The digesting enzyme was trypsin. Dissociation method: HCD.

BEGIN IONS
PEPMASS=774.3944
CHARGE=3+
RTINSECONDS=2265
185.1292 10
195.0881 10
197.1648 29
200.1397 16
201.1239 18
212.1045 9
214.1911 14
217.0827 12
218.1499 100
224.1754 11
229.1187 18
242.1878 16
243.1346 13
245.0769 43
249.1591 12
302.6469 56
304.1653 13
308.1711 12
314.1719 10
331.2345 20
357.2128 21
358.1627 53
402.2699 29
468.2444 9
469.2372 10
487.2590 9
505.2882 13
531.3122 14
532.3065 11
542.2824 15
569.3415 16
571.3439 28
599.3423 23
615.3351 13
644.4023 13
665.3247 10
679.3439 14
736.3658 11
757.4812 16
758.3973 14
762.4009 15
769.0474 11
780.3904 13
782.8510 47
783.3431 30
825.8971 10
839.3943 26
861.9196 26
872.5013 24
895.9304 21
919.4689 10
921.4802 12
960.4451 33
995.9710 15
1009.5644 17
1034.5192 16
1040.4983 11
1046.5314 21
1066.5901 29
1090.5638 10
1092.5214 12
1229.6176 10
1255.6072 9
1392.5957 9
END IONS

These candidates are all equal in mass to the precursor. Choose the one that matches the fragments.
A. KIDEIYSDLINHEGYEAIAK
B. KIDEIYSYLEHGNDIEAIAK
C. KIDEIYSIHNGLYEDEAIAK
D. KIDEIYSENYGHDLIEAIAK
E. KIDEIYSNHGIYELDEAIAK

Choice D (KIDEIYSENYGHDLIEAIAK). Compare the matched b and y ions: 14 for A, 16 for B, 14 for C, 25 for D and 14 for E.

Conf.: 0.99
Annotation: 218.1499 y2, 358.1627 int IDE, 782.8510 b13++, 245.0769 int DE, 960.4451 b16++, 1066.5901 y10, 402.2699 y4, 571.3439 a5, 839.3943 b14++, 861.9196 y15++, 872.5013 y8, 599.3423 b5, 357.2128 b3, 895.9304 b15++, 331.2345 y3, 229.1187 int ID, 201.1239 y2-NH3, 1009.5644 y9, 242.1878 b2, 757.4812 y7, 200.1397 y2-H2O, 762.4009 b6, 995.9710 b17++, 214.1911 a2, 531.3122 y5, 644.4023 y6, 780.3904 y14++, 505.2882 y9++, 615.3351 y11++, 243.1346 int EI, 1092.5214 b9, 217.0827 int SE, 224.1754 b2-H2O, 1040.4983 y18++, 469.2372 b4-NH3, 185.1292 int AI, 195.0881 int GH, 314.1719 int IEA, 468.2444 b4-H2O, 1255.6072 b10